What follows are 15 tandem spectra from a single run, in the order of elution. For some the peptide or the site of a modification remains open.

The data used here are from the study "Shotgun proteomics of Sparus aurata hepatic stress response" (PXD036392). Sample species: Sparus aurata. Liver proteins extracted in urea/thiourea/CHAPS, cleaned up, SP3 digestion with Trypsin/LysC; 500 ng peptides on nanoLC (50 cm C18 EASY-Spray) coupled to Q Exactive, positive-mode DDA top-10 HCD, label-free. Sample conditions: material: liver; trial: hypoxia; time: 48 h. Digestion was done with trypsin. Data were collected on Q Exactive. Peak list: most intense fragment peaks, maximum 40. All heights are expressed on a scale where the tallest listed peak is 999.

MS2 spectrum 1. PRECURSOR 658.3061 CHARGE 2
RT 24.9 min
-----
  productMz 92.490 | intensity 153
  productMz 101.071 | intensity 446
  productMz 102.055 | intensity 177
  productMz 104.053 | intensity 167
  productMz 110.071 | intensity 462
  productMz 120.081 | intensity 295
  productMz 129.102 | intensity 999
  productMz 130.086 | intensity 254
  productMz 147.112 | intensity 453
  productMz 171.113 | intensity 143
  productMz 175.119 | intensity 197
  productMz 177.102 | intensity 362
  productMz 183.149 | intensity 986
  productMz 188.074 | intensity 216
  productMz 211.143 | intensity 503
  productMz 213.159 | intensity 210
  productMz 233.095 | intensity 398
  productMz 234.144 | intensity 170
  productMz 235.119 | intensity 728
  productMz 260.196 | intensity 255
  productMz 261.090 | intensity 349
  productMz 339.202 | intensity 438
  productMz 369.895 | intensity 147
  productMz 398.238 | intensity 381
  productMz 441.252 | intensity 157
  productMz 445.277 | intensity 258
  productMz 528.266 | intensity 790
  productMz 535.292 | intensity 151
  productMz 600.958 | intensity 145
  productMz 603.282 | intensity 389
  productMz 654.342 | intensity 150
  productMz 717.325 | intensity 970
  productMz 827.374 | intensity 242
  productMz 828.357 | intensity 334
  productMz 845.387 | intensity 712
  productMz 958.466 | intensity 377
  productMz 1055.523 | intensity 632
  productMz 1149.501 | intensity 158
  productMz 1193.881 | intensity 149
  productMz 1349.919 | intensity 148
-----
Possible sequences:
1. MEPLQNGGGQER 0.99
PTMs: none | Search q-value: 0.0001 | Protein match: Cysteine desulfurase (NFS1, A0A671Y3N0)
Identified fragments: y1 175.119; y6 603.282; y7 717.325; y8 845.387; y9 958.466; y10 1055.523; y10^2+ 528.266; b2 261.090; b8 827.374; y8-NH3 828.357; a2 233.095; internal PLQ 339.202; imm Q 101.071; imm E 102.055; imm M 104.053

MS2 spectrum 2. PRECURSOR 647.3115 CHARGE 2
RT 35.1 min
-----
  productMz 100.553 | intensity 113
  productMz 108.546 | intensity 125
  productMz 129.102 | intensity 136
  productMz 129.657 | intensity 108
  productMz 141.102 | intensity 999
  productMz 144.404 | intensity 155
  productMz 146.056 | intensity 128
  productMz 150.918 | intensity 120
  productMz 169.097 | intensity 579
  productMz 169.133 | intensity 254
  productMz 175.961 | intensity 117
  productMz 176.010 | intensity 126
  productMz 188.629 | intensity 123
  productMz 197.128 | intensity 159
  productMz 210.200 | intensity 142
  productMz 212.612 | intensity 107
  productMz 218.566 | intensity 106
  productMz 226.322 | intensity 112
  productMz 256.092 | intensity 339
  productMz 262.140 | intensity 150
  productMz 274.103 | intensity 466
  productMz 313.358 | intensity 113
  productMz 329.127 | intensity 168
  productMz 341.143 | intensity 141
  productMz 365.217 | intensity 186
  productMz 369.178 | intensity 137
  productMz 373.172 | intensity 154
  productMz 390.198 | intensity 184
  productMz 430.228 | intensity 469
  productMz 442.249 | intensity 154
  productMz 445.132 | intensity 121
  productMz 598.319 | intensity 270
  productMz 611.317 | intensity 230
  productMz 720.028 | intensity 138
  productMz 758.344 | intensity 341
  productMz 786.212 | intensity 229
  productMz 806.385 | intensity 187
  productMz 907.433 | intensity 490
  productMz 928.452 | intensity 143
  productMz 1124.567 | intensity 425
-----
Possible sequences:
1. DGTLTSSEIQDK 0.90
PTMs: none | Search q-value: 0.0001 | Protein match: Desmoplakin (DSP, A0A671Y523)
Identified fragments: y2 262.140; y3 390.198; y7 806.385; y8 907.433; b3 274.103; y1-H2O 129.102; y3-NH3 373.172; b3-H2O 256.092; b4-H2O 369.178
Probable co-eluting peptide: APPVAVC(+57.02)PAPADK (2+, m/z 646.84): b2 169.097; b4 365.217; y4 430.228; y6 598.319; y7 758.344; y9 928.452; y11 1124.567

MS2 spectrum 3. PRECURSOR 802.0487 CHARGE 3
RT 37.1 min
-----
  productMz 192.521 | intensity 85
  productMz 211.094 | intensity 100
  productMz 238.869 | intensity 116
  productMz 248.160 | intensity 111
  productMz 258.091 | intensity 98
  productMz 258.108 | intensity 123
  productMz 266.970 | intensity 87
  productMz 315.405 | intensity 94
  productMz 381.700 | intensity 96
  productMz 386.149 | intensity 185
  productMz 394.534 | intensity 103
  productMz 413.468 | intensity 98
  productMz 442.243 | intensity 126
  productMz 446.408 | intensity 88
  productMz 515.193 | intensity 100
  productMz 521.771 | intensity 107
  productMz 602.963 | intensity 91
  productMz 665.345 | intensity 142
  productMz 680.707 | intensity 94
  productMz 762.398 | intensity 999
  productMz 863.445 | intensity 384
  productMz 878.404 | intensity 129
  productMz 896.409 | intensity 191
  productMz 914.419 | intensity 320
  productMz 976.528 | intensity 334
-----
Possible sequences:
1. ALSHTSETSPC(+57.02)QELTPSASATTK 0.90
PTMs: carbamidomethylation on C11 | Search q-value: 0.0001 | Protein match: Cordon-bleu WH2 repeat protein like 1 (COBLL1, A0A671XJD6)
Identified fragments: y2 248.160; y7 665.345; y8 762.398; y8^2+ 381.700; y9 863.445; y10 976.528; b9 914.419; b9-H2O 896.409; internal PC(+57.02) 258.091; internal QE 258.108; internal PC(+57.02)Q 386.149; internal PC(+57.02)QE 515.193

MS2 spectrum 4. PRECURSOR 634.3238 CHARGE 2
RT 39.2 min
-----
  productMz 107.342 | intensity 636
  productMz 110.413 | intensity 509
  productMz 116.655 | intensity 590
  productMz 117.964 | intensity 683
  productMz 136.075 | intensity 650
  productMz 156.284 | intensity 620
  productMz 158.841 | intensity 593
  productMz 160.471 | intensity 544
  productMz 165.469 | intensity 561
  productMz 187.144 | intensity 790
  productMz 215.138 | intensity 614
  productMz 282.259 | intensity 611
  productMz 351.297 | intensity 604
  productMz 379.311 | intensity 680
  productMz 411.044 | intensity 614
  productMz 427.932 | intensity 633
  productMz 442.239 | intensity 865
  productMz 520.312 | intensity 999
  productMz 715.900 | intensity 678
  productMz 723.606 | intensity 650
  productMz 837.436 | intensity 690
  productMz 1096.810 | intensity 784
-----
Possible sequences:
1. ITSESTEPYIK 0.90
PTMs: none | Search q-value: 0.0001 | Protein match: Apolipoprotein B (APOB, A0A671VIR8)
Identified fragments: y4 520.312; y7 837.436; b2 215.138; a2 187.144; imm Y 136.075

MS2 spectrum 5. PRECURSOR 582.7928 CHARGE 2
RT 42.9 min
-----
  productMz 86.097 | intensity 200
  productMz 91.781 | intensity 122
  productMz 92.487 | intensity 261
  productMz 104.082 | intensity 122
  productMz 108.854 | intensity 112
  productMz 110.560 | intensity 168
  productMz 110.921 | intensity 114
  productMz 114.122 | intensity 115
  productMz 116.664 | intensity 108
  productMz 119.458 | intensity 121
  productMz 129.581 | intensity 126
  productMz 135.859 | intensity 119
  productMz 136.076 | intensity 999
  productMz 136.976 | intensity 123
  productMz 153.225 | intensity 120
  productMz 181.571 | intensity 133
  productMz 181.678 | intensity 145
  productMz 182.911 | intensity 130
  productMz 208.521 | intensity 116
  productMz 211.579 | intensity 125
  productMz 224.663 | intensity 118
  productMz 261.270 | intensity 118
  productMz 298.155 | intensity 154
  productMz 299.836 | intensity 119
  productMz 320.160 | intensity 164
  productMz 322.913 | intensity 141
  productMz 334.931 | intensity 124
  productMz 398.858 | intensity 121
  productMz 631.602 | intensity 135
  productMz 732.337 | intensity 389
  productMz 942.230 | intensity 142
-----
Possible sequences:
1. VGYIPTEEEK 0.60
Identified fragments: y6 732.337; b3 320.160; imm L/I 86.097; imm Y 136.076

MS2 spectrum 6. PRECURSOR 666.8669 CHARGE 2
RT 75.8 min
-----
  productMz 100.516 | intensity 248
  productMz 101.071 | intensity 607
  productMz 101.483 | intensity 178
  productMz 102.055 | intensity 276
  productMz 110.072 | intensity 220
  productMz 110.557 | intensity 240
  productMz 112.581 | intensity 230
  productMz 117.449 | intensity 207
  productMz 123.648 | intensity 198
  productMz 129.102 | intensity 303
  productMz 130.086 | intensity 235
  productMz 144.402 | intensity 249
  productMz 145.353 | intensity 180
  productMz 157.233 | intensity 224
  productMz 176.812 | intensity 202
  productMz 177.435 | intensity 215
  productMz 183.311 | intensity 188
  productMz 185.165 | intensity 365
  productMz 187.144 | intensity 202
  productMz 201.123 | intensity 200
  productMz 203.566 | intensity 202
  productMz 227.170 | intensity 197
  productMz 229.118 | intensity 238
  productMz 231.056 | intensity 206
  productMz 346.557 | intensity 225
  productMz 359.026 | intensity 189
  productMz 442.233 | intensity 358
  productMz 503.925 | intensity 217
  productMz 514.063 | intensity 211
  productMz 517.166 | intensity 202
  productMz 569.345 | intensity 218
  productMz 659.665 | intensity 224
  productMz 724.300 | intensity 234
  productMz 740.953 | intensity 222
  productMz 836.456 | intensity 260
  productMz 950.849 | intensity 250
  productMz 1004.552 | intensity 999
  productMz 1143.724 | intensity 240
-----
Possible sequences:
1. LSQPATLNSFVR 0.90
PTMs: none | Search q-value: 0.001 | Protein match: trypsin (LOC115567117, A0A671XIK9)
Identified fragments: y7 836.456; y9 1004.552; b2 201.123; imm Q 101.071

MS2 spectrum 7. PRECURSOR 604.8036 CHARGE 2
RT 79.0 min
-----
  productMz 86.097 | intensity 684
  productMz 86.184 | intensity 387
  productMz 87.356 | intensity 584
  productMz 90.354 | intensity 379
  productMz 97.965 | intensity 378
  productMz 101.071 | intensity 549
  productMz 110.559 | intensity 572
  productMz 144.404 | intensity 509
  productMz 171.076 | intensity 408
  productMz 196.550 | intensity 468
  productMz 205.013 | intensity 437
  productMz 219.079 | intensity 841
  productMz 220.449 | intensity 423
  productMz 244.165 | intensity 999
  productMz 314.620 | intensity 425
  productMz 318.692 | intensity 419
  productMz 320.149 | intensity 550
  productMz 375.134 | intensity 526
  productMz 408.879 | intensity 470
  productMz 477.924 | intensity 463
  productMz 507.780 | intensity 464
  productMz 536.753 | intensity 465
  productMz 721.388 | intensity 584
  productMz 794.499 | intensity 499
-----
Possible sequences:
1. DMQLGGYTVPK 0.90
PTMs: none | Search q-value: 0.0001 | Protein match: Cytochrome P450, family 2, subfamily P, polypeptide 6 (LOC115591593, A0A671V956)
Identified fragments: y2 244.165; y7 721.388; b3 375.134; a2 219.079; imm L/I 86.097; imm Q 101.071

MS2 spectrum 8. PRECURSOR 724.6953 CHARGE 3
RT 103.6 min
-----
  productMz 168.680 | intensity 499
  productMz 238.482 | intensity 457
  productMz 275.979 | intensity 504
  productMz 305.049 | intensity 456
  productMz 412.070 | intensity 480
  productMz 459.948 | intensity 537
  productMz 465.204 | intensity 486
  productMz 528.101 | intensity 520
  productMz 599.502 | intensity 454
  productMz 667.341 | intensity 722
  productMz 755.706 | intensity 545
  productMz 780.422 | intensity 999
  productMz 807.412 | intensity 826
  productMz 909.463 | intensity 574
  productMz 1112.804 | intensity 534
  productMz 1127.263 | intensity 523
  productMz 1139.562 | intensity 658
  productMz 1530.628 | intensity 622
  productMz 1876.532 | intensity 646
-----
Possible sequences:
1. RPGVYFSPEETELDLTYR 0.90
PTMs: none | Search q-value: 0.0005 | Protein match: Glucose-6-phosphate 1-dehydrogenase (G6PD, A0A671XWC8)
Identified fragments: y5 667.341; y6 780.422; y7 909.463; y9 1139.562; b7 807.412

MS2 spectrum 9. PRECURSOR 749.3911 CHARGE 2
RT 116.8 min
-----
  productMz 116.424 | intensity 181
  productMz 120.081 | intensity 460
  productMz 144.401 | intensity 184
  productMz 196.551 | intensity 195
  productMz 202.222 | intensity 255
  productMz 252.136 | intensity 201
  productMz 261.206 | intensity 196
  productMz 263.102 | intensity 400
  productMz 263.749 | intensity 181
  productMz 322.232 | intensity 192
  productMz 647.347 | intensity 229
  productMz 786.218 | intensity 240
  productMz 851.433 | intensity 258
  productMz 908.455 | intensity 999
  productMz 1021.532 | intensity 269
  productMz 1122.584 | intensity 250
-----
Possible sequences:
1. FDLTLGASSVGQFR 0.90
PTMs: none | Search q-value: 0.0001 | Protein match: Bactericidal permeability-increasing protein (LOC115583869, A0A671Z349)
Identified fragments: y8 851.433; y9 908.455; y10 1021.532; y11 1122.584; b2 263.102; imm F 120.081

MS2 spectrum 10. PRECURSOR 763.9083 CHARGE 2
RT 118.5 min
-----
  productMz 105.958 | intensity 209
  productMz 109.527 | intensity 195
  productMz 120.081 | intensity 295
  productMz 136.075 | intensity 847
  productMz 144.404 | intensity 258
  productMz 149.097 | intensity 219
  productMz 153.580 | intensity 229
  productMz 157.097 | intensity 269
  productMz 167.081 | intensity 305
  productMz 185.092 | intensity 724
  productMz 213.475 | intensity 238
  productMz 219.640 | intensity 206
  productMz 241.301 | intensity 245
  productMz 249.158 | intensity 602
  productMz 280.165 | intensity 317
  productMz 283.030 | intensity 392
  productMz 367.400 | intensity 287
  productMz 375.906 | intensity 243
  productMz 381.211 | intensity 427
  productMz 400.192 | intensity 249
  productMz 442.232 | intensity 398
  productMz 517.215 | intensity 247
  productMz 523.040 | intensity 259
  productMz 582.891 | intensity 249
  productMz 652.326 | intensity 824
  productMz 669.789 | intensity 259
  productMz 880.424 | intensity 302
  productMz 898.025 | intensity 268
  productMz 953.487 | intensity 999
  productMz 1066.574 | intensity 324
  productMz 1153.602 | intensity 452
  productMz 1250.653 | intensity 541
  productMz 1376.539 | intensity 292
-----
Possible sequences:
1. LYPSLSTIGDVSFK 0.90
PTMs: none | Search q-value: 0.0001 | Protein match: Malic enzyme (ME1, A0A671WGN2)
Identified fragments: y3 381.211; y6 652.326; y9 953.487; y10 1066.574; y11 1153.602; y12 1250.653; a2 249.158; internal PS-CO 157.097; internal PS-H2O 167.081; internal PS 185.092; imm F 120.081; imm Y 136.075

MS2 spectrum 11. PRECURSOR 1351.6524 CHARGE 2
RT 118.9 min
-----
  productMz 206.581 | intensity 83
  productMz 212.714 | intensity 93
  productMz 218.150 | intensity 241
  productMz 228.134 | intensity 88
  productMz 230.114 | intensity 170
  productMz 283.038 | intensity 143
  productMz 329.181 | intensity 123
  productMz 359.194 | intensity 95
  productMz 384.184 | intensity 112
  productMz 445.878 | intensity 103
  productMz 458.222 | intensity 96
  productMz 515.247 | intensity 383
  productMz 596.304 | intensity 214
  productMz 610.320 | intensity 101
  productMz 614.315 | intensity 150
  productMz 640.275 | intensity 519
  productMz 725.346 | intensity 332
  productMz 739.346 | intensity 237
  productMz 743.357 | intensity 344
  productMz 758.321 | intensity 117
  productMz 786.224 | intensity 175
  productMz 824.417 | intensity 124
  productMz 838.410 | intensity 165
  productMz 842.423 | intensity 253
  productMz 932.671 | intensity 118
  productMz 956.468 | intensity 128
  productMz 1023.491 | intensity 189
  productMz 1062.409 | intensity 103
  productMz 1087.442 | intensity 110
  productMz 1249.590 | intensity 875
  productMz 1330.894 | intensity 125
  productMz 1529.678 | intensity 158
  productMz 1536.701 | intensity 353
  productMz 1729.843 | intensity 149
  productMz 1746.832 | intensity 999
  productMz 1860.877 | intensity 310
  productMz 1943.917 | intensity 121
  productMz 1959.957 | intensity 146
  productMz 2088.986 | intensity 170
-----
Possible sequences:
1. VDATQVEVNPLGETPEGQVVC(+57.02)FDAK 0.99
PTMs: carbamidomethylation on C21 | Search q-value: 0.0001 | Protein match: Succinate--CoA ligase [GDP-forming] subunit beta, mitochondrial (SUCLG2, A0A671V0Y0)
Identified fragments: y2 218.150; y5 640.275; y6 739.346; y7 838.410; y9 1023.491; y11 1249.590; y14 1536.701; y16 1746.832; y17 1860.877; y18 1959.957; y19 2088.986; b5 515.247; b6 614.315; b7 743.357; b8 842.423; b9 956.468; b6-H2O 596.304; b7-H2O 725.346; b8-H2O 824.417; internal QV 228.134; internal TQ 230.114; internal TQV 329.181; internal TQVE 458.222; internal PEGQVV 610.320

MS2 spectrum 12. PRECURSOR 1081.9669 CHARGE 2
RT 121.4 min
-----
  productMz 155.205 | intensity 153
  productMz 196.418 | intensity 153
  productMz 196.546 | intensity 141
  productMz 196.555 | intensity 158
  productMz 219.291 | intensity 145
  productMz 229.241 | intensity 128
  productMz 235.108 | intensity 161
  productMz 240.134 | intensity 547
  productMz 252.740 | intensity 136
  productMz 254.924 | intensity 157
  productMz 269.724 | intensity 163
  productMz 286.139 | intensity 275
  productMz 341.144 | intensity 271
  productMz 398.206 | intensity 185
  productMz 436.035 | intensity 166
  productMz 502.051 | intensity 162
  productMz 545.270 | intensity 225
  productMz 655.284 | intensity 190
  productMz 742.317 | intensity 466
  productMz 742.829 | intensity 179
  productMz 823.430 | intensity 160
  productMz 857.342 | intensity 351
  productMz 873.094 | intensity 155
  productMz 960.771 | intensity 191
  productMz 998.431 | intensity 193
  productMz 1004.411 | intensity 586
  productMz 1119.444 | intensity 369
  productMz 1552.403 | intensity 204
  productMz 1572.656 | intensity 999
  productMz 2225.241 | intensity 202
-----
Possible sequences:
1. GTVADFPDQLDFDSSNC(+57.02)FK 0.90
PTMs: carbamidomethylation on C17 | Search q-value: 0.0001 | Protein match: Arsenite methyltransferase (zgc:153372, A0A671XKW9)
Identified fragments: y5 655.284; y6 742.317; y7 857.342; y8 1004.411; y9 1119.444; y13 1572.656; b3-H2O 240.134; internal VAD 286.139; internal PDQ 341.144

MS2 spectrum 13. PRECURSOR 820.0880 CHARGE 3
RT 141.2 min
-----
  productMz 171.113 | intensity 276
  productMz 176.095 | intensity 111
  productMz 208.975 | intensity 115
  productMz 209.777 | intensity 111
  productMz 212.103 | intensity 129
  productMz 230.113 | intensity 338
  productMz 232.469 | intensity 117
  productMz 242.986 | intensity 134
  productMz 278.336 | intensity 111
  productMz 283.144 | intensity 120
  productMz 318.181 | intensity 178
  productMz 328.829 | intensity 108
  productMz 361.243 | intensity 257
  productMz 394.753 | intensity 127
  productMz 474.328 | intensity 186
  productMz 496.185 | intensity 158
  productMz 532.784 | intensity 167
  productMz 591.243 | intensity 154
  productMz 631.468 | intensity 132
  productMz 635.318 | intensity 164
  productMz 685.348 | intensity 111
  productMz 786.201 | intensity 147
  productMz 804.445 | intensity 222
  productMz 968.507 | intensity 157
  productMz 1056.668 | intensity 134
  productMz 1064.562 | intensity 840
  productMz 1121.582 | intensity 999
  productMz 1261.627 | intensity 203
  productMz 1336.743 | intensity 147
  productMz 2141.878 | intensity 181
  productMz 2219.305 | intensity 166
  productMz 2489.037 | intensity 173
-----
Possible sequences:
1. VAFYTALTDAGNLGPYNTDITLK 0.90
PTMs: none | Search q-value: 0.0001
Identified fragments: y3 361.243; y4 474.328; y7 804.445; y9 1064.562; y9^2+ 532.784; y10 1121.582; b2 171.113; b3 318.181; b6-H2O 635.318; internal PYNTD 591.243

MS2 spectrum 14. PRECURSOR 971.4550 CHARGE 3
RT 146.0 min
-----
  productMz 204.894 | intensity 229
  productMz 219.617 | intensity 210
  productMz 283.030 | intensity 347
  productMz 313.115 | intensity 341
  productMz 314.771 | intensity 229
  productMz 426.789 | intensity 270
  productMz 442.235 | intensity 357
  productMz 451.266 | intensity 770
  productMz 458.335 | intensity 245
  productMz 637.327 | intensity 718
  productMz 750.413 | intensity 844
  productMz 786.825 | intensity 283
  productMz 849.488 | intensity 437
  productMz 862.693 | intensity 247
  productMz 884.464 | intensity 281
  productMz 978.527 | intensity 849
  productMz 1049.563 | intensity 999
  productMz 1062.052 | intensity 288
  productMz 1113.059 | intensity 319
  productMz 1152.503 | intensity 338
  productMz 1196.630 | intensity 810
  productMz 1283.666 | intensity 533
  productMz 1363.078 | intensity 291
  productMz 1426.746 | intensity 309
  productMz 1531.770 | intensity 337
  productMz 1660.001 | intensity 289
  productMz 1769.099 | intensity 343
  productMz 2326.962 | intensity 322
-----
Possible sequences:
1. MEQLHQDQAANDTFSFAEVIADYIR 0.90
PTMs: none | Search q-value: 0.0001 | Protein match: Sorting nexin-1 (SNX1, A0A671VPE9)
Identified fragments: y3 451.266; y5 637.327; y6 750.413; y7 849.488; y8 978.527; y9 1049.563; y10 1196.630; y11 1283.666; y13 1531.770; b10 1152.503

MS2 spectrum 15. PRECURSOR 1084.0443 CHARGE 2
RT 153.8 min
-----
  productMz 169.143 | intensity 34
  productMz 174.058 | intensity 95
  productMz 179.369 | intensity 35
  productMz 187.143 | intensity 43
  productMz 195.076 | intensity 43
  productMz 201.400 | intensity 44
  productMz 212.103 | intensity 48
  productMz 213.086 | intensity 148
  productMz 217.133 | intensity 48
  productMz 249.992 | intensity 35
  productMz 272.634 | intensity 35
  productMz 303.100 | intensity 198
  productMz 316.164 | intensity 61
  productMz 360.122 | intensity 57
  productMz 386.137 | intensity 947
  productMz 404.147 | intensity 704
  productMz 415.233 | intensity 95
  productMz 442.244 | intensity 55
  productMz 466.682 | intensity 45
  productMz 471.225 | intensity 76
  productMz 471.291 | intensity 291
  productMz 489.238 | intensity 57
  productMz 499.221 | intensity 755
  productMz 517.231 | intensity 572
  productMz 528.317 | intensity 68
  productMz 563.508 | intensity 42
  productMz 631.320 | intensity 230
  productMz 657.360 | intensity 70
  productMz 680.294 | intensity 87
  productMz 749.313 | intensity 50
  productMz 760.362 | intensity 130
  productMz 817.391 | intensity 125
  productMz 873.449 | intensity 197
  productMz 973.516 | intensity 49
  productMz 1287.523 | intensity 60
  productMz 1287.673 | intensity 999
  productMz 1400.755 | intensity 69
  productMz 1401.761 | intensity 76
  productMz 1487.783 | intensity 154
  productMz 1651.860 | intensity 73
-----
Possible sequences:
1. (+42.01)-METLYSIPFAVLEC(+57.02)PNIK 0.99
PTMs: acetylation on the N-terminus and carbamidomethylation on C14 | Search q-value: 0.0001 | Protein match: Oligosaccharyltransferase complex subunit (OSTC, A0A671YWW5)
Identified fragments: y4 471.291; y5 631.320; y6 760.362; y7 873.449; y11 1287.673; y12 1400.755; y13 1487.783; b1 174.058; b2 303.100; b3 404.147; b4 517.231; b5 680.294; b3-H2O 386.137; b4-H2O 499.221; b6-H2O 749.313; a4 489.238; internal PN 212.103; internal PFA 316.164; internal PFAV 415.233; internal PFAVL 528.317; internal PFAVLE 657.360; y12 M+1 1401.761